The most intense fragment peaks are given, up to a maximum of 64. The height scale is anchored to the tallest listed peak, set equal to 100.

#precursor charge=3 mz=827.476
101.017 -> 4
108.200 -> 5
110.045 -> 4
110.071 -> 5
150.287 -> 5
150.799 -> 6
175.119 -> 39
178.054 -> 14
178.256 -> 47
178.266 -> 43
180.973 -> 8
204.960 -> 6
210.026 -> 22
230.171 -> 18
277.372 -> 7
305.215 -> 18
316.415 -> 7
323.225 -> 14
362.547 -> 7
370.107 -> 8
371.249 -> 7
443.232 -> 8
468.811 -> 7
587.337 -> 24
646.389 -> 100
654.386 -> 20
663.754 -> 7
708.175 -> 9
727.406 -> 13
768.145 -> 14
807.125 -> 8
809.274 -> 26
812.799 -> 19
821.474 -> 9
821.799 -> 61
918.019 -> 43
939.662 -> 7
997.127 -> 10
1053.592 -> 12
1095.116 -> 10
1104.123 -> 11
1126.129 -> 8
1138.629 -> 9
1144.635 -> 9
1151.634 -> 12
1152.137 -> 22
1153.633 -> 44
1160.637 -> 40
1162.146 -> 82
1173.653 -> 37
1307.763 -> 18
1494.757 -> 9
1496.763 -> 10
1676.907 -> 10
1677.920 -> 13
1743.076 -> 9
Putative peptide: (tmtpro)-TARPNITDNK(tmtpro)DGTITVR (prob. 0.90)
PTMs: a TMTpro tag on the N-terminus and a TMTpro tag on K10 | Monoisotopic mass: 2479.4004 Da | Intensity explained: 39% | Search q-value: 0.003 | Protein match: Filamin-C (Flnc, Q8VHX6) | Position in protein: 1810-1826 | Protein's organism: Mus musculus
Peak annotations: y1+ = 175.119, cleaved tag = 305.215, b8++ = 587.337, y6+ = 646.389, y9++ = 654.386, prec-H2O+++ = 821.474, prec-NH3+++ = 821.799, b11++ = 918.019, b14++ = 1053.592, b15-H2O++ = 1095.116, b15++ = 1104.123, b16-H2O++ = 1144.635, b8+ = 1173.653, y9+ = 1307.763

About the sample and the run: The material is from Mus musculus. Sample details: material: heart. enzyme=trypsin. Instrument = Orbitrap Fusion Lumos; fragmentation = HCD.